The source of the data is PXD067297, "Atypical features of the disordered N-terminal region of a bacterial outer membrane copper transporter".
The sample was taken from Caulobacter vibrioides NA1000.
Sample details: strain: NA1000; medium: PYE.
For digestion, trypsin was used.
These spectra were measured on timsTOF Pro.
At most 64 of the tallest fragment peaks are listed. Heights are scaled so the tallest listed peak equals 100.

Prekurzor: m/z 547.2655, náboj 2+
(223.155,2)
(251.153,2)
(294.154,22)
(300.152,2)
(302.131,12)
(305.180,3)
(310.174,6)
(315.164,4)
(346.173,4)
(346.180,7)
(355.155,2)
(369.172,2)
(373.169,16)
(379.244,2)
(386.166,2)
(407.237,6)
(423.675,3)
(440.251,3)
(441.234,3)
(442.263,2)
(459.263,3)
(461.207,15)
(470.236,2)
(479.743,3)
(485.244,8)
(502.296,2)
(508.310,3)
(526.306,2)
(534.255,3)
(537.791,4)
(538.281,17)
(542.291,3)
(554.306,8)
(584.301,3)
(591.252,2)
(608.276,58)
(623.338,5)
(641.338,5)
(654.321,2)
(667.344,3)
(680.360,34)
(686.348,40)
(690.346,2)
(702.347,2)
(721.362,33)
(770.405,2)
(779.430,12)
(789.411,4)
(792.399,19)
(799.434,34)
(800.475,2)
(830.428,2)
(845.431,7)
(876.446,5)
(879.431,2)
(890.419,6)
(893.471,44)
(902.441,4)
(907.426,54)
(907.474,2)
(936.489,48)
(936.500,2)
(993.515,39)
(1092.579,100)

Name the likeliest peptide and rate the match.
SVDALFDNGR
How sure: 0.99

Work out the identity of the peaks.
300.152 (internal DAL), 302.131 (b3), 346.180 (y3), 355.155 (b4-H2O), 373.169 (b4), 461.207 (y4), 591.252 (y5-NH3), 608.276 (y5), 721.362 (y6), 792.399 (y7), 907.426 (y8)

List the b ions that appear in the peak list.
b3 and b4.

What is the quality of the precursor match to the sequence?
Theory gives m/z 547.2673; the error is then -3.2 ppm.